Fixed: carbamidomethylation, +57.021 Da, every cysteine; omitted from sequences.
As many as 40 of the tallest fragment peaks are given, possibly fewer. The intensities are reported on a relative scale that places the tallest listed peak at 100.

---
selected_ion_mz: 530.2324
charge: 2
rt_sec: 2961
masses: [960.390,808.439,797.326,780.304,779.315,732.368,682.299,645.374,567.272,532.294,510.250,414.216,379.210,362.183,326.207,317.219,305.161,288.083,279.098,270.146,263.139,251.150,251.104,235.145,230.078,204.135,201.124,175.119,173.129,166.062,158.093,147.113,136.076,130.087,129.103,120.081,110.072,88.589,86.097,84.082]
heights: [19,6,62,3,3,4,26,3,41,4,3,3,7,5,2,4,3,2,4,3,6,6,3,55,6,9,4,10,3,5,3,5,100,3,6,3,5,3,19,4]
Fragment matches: 136.076 imm Y, 797.326 y7, 235.145 a2, 567.272 y5, 682.299 y6, 960.390 y8, 175.119 y1, 379.210 y3, 263.139 b2, 362.183 y3-NH3, 279.098 int(YD), 120.081 imm F, 510.250 y4, 158.093 y1-NH3, 780.304 y7-NH3, 779.315 y7-H2O, 251.104 int(YD-CO), 305.161 y2-NH3, 288.083 int(DDG)
Proposed peptides: {"VYDDGMGFR": "high"}
Elemental formula: C46H66N12O15S; Explained intensity: 77%; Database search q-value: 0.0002; Protein: Alpha-glucosidase (susB, D8DXY7); Position in protein: 131-139; Taxon: Segatella baroniae

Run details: The sample analysed here came from Segatella baroniae B14. Sample conditions: strain: B14; material: cells; medium: M2-B. Protease for the digest: trypsin. The mass spectrometer used was Q Exactive HF, with HCD as the fragmentation method.